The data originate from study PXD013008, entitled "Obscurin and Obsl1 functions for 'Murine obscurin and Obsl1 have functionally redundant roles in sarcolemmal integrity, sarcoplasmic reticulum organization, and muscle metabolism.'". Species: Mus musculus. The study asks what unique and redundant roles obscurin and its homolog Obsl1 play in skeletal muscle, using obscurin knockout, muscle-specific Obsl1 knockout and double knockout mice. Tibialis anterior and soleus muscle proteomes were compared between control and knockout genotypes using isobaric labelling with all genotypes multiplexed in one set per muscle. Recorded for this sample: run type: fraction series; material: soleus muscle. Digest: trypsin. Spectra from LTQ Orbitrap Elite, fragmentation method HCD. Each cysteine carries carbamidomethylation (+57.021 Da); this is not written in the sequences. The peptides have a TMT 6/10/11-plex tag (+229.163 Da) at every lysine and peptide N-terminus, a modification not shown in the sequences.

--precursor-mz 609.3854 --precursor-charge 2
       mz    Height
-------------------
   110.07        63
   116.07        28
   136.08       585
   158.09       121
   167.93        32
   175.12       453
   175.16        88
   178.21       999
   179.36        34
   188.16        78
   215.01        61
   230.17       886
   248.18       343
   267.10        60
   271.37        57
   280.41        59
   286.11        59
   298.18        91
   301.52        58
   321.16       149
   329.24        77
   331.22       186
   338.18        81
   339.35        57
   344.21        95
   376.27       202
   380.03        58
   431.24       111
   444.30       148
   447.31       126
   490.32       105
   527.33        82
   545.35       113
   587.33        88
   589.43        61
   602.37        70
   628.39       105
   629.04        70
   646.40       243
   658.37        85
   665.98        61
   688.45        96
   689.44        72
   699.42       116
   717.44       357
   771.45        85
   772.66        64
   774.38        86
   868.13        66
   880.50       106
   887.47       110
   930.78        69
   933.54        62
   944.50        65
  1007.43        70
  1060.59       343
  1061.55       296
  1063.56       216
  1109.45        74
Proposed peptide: NSVGALAK [90%]
Modifications: only the fixed ones
Molecular formula: C48[13C]8H98N12[15N]2O15
Calculated monoisotopic mass: 1216.7545 Da
Error: +1.4 ppm
Explained intensity: 20%
Backbone bonds with an ion: 7 of 7
Observed mass: 1216.756 Da
Peptide ends: one end was not made by the enzyme
Order not fixed by the main ion series: none
Assignments: {"tag ion": 230.17, "b1": 344.21, "y1": 376.27, "b2": 431.24, "y2": 447.31, "b4": 587.33, "b5": 658.37, "y5": 688.45, "b6": 771.45}